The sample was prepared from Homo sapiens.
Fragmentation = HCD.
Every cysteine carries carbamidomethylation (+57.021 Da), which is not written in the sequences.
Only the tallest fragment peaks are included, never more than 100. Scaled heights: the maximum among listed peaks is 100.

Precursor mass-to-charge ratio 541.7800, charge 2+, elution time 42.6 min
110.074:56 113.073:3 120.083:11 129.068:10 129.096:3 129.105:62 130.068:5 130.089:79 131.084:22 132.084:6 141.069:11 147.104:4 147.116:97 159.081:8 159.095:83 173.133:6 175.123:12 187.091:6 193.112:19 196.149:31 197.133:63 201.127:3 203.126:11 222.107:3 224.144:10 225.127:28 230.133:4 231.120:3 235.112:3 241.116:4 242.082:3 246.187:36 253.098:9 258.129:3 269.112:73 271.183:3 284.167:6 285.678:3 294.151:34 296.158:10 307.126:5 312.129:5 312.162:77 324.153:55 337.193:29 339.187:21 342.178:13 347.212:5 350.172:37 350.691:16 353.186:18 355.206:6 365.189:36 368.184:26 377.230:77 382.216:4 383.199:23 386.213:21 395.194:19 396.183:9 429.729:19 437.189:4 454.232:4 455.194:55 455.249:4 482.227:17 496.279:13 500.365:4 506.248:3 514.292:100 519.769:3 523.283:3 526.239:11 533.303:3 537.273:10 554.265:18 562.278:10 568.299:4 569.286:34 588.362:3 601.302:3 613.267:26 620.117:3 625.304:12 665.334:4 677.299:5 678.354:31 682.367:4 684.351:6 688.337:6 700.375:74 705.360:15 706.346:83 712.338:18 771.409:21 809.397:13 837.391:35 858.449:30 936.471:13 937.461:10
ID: (pyro)-QLSAWHMVK
Estimated confidence: 0.90
Modifications: cyclisation to pyroglutamate on the N-terminus
Elemental formula: C50H75N13O12S
Calculated mass: 1081.5379 Da
Mass error: +7.0 ppm
Intensity explained: 6%
Bond coverage: 3 of 8
From protein: E3 ubiquitin-protein ligase RNF135 (RNF135, Q8IUD6)
Position in protein: 356-364
Species: Homo sapiens
Precursor neutral mass: 1081.545 Da
Order not shown by the fragments: Q1-L2, W5-K9
Fragment annotation:
110.074,Imm-H
225.127,b(2)
383.199,b(4)
771.409,y(6)